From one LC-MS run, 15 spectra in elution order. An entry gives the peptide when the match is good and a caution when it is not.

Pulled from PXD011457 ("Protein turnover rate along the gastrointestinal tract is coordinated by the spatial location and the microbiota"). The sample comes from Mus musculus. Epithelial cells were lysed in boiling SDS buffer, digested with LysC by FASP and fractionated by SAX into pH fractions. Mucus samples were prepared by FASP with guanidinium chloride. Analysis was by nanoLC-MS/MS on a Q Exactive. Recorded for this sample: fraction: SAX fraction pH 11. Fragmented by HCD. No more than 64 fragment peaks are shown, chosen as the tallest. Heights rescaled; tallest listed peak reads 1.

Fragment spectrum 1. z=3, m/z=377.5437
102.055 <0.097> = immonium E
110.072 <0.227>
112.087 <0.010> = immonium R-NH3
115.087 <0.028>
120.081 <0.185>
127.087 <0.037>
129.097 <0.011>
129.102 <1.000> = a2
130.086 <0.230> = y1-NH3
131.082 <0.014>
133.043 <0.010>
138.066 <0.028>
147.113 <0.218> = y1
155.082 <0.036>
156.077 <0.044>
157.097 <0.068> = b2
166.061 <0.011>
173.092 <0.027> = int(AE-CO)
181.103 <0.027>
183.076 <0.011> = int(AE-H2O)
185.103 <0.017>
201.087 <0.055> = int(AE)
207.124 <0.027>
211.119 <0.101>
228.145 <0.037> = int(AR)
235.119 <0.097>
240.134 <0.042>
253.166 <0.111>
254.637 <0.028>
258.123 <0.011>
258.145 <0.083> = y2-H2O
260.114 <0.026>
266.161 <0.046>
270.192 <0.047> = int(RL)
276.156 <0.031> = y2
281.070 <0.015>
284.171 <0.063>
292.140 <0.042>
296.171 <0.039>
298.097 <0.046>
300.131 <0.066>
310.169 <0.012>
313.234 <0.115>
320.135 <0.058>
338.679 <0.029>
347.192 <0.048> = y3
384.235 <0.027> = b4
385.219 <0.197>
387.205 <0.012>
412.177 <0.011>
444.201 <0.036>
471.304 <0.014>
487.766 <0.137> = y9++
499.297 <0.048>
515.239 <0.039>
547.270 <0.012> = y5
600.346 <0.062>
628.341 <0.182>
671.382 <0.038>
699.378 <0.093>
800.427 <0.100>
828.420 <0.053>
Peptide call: GVARLSAEAEK (secure)
Monoisotopic mass: 1129.6091 Da; Species: Mus musculus; Neutral mass: 1129.609 Da; Order not shown by the fragments: G1-V2, A3-R4, L5-S6, A7-E8

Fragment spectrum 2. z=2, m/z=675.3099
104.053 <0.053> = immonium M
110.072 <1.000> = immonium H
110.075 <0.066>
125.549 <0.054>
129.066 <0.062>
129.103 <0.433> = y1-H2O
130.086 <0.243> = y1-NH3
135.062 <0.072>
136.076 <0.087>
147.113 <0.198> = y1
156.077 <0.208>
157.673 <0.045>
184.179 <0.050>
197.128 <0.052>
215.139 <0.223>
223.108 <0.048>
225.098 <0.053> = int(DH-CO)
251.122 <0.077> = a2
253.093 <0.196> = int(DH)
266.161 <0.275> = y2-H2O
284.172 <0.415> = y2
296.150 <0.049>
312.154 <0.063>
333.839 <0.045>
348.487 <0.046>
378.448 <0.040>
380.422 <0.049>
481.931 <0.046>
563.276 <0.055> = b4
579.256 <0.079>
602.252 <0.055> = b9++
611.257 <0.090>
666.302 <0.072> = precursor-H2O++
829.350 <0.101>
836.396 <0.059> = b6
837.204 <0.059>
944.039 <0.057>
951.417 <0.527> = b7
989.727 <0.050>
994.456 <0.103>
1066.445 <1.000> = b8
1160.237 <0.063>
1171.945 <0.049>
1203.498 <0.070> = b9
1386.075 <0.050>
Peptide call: MFQRC(cam)LDDHK (secure)
Monoisotopic mass: 1348.6016 Da; Species: Mus musculus; Neutral mass: 1348.605 Da; Order not shown by the fragments: M1-R4, C5-L6

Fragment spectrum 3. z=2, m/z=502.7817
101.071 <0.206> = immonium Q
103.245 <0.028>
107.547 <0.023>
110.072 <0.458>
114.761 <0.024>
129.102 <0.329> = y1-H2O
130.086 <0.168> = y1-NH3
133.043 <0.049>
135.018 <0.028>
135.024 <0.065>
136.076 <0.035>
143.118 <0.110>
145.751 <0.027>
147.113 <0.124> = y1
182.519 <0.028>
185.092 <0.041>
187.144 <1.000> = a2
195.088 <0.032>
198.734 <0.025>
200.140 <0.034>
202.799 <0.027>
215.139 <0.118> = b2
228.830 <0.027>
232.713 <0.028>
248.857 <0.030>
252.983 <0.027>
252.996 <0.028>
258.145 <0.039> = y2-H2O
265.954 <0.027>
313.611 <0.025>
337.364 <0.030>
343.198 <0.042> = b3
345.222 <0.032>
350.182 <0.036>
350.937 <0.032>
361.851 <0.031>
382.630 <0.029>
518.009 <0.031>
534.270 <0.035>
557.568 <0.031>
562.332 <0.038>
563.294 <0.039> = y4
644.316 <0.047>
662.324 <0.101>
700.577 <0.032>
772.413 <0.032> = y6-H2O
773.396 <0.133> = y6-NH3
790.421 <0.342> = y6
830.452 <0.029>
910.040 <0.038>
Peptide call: TLQVRMEK (probable)
Monoisotopic mass: 1003.5485 Da; Species: Mus musculus; Neutral mass: 1003.549 Da; Order not shown by the fragments: T1-L2, R5-E7

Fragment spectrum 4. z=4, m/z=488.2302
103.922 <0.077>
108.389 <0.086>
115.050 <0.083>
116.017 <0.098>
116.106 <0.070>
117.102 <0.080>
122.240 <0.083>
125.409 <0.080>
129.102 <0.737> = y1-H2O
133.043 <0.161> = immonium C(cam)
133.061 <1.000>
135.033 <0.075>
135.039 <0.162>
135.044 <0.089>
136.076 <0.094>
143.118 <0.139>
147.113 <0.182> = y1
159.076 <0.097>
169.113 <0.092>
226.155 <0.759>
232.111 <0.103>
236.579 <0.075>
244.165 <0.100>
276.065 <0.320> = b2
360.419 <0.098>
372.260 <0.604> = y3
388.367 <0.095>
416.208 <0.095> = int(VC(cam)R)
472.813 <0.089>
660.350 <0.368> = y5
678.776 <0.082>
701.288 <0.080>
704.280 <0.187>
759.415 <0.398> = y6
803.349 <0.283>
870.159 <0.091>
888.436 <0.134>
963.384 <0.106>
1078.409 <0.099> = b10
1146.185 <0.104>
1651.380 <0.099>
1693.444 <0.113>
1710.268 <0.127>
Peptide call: DC(cam)VC(cam)REGGSGIVC(cam)QPKK (probable)
Monoisotopic mass: 1948.8917 Da; Neutral mass: 1948.892 Da; Order not shown by the fragments: D1-C2, V3-G10, C13-Q14, P15-K16

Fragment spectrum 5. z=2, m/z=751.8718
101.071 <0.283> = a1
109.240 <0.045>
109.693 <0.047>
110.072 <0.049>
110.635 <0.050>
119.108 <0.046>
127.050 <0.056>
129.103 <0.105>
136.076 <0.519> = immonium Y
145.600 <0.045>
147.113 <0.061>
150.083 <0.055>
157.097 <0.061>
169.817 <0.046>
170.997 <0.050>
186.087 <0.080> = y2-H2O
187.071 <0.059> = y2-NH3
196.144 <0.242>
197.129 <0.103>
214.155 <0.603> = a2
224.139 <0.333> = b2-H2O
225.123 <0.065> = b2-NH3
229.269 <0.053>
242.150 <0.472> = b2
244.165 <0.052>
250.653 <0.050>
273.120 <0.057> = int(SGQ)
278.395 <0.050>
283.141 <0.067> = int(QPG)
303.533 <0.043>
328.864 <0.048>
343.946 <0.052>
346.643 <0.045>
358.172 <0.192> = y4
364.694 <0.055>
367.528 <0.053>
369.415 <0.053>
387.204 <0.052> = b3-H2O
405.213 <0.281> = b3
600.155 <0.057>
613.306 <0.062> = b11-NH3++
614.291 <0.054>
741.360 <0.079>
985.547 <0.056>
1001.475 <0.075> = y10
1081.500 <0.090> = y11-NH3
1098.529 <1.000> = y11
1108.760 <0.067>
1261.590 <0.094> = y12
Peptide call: QLYPSGQRSQPGQG (probable)
Monoisotopic mass: 1501.7274 Da; Species: Mus musculus; Neutral mass: 1501.729 Da; Order not shown by the fragments: Q1-L2, S5-Q10, P11-G14

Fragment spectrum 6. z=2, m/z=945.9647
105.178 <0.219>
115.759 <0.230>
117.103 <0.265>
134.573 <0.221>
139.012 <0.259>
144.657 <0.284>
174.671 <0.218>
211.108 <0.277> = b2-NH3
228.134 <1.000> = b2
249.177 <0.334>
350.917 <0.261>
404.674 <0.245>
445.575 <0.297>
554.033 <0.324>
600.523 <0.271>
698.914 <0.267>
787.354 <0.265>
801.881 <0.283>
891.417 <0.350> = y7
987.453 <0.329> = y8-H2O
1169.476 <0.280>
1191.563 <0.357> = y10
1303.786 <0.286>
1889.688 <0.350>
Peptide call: VQNSATVSVNPEETC(cam)KK (uncertain)
Neutral mass: 1889.915 Da

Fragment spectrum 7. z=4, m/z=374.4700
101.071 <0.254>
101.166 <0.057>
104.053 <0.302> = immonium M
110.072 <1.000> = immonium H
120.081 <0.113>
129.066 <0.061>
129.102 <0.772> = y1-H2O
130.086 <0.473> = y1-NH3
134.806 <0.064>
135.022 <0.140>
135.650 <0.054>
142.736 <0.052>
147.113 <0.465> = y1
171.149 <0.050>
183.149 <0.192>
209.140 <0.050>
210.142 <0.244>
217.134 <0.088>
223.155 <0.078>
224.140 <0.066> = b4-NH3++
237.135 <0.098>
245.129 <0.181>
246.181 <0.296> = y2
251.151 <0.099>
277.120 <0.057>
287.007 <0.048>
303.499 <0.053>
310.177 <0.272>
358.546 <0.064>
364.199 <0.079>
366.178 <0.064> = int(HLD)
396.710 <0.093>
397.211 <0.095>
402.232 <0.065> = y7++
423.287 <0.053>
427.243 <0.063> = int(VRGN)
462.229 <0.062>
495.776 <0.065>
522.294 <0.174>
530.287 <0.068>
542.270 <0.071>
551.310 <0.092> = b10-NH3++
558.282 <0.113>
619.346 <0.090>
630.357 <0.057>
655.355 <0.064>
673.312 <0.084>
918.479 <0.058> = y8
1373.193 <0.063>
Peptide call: KVVHLDVRGNMVK (probable)
Monoisotopic mass: 1493.8501 Da; Species: Mus musculus; Neutral mass: 1493.851 Da; Order not shown by the fragments: K1-L5, V7-M11

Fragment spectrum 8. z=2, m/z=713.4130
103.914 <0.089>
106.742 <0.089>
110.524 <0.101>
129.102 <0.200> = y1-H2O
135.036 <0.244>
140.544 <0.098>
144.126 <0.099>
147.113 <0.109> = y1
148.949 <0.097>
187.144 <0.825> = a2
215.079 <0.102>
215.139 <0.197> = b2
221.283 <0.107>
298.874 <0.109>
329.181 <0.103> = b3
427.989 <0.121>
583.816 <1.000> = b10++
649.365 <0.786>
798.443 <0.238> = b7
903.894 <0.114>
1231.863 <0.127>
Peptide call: TINVVRDRPDIK (probable)
Monoisotopic mass: 1424.8100 Da; Species: Mus musculus; Neutral mass: 1424.811 Da; Order not shown by the fragments: T1-I2, V4-D7, R8-D10

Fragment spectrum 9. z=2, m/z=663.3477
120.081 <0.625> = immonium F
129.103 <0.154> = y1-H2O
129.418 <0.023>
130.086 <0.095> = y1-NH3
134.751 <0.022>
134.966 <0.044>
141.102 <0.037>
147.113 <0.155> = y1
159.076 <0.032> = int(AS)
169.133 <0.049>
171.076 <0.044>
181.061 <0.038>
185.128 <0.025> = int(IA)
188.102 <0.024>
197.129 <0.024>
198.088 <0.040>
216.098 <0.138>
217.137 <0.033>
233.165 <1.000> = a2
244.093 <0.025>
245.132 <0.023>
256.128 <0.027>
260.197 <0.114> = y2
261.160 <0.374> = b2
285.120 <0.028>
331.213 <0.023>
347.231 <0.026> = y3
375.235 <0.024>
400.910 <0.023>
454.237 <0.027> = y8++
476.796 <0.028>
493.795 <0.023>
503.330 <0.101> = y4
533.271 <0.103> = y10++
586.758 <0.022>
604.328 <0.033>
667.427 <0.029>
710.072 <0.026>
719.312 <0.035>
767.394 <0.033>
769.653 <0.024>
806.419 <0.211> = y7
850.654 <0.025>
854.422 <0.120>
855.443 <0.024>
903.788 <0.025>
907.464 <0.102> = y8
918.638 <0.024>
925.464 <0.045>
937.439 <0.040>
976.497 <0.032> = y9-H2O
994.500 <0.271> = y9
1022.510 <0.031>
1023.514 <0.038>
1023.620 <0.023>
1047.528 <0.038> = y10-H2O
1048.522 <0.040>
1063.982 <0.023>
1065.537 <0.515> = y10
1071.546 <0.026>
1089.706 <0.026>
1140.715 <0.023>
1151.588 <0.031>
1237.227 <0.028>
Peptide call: FIASTGMDRSLK (secure)
Monoisotopic mass: 1324.6809 Da; Species: Mus musculus; Neutral mass: 1324.681 Da; Order not shown by the fragments: F1-I2, G6-D8
Likely also present: QSSPASYTNELK/2 at m/z 662.82, with b2 216.098, y5 604.328, y6 767.394, y7 854.422, y8 925.464, y9 1022.510

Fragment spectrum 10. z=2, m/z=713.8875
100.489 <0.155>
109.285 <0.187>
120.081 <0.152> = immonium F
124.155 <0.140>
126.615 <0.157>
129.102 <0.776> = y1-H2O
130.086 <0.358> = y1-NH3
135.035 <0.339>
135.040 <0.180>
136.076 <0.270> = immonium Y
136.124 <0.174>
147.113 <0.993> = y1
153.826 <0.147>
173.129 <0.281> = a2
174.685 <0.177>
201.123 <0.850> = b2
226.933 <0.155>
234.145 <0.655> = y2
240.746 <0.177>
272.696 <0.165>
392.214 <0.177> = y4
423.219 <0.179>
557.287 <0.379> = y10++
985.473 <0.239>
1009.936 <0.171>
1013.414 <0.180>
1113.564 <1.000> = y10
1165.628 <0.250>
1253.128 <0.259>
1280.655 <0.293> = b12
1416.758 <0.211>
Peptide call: ISIPFRSAYSASK (probable)
Monoisotopic mass: 1425.7616 Da; Species: Mus musculus; Neutral mass: 1425.760 Da; Order not shown by the fragments: I1-S2, P4-Y9, S10-A11

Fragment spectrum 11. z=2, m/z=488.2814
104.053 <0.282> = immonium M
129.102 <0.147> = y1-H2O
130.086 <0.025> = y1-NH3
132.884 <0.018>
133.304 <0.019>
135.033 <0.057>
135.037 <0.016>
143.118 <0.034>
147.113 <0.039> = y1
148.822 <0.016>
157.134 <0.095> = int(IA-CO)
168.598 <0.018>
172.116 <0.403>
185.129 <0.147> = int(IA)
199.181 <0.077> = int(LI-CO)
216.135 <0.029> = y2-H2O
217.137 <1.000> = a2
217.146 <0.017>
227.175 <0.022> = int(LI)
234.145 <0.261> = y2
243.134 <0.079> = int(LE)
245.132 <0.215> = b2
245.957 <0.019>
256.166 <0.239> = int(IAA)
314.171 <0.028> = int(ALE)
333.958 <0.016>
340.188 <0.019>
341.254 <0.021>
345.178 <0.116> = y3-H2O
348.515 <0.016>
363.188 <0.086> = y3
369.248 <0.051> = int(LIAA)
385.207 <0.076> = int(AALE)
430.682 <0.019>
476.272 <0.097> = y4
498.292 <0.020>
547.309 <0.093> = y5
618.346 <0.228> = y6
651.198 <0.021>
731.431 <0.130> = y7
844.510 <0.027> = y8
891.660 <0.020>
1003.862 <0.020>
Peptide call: MLIAALESK (secure)
Monoisotopic mass: 974.5471 Da; Species: Mus musculus; Neutral mass: 974.548 Da; Order not shown by the fragments: none

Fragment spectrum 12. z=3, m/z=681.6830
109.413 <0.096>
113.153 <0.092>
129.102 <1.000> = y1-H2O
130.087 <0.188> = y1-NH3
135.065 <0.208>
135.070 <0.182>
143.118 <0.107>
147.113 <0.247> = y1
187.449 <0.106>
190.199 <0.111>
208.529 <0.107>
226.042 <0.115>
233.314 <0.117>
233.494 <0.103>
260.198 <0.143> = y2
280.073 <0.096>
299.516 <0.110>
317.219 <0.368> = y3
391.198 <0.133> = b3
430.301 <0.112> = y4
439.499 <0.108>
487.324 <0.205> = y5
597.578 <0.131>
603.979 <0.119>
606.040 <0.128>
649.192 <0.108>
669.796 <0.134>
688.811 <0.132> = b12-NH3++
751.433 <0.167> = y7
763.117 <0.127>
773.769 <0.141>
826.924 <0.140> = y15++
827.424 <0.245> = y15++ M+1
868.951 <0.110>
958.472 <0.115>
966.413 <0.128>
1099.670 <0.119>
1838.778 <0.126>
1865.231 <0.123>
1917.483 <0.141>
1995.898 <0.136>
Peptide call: KFDLRASC(cam)DAQTYGIGLK (probable)
Monoisotopic mass: 2042.0255 Da; Species: Mus musculus; Neutral mass: 2042.027 Da; Order not shown by the fragments: K1-D3, L4-Q11, T12-Y13

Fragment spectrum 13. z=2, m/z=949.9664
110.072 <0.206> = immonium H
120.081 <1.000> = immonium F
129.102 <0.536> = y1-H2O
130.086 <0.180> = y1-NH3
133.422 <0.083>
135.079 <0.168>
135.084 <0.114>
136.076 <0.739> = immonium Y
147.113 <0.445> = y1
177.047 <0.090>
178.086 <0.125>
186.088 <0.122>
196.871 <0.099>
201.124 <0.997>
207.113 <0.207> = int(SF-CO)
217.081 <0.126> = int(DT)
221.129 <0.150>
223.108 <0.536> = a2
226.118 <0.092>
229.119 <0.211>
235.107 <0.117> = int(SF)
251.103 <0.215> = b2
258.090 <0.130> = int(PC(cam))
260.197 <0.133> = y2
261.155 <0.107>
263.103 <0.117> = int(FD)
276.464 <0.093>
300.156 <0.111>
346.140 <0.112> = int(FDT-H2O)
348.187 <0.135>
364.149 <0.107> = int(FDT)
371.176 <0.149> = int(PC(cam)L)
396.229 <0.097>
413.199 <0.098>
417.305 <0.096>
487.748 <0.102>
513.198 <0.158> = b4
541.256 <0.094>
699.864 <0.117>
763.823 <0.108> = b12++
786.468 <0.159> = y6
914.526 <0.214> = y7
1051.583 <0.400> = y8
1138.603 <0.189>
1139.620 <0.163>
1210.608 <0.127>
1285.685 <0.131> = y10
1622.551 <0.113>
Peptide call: YSFDTFSHQRPC(cam)LLK (secure)
Monoisotopic mass: 1897.9145 Da; Neutral mass: 1897.918 Da; Order not shown by the fragments: Y1-S2, F3-D4, F6-S7, R10-C12

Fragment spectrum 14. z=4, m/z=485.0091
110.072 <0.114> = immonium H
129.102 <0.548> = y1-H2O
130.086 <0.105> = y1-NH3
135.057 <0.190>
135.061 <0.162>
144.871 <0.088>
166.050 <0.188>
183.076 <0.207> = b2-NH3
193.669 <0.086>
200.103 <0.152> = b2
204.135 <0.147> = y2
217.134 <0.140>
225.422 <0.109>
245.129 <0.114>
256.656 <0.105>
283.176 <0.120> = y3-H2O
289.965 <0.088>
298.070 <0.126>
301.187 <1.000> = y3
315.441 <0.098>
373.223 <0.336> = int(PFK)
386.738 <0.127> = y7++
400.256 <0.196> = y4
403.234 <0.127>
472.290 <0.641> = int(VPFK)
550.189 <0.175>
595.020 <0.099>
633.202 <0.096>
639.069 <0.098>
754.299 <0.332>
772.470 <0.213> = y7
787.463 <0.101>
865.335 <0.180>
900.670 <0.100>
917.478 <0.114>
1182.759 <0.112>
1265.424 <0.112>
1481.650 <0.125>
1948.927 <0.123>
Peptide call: AQDEGHLSDIVPFKVPGK (probable)
Monoisotopic mass: 1936.0054 Da; Species: Mus musculus; Neutral mass: 1936.007 Da; Order not shown by the fragments: A1-Q2, D3-V11, P12-K14, G17-K18

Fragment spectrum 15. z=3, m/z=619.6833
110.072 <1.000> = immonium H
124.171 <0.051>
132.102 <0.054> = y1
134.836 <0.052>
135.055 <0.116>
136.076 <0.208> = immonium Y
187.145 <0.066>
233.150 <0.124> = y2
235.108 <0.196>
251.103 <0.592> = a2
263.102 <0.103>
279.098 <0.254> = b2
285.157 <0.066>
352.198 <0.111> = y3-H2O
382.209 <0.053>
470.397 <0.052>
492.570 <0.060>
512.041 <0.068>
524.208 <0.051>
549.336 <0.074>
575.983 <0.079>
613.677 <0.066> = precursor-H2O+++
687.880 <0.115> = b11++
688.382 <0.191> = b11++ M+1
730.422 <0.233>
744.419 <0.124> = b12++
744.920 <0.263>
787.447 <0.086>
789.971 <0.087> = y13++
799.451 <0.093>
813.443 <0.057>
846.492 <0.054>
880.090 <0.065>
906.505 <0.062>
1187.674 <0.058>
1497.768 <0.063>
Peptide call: DYIQQLRSRTIIHTL (probable)
Monoisotopic mass: 1856.0268 Da; Species: Mus musculus; Neutral mass: 1856.028 Da; Order not shown by the fragments: D1-Y2, I3-I11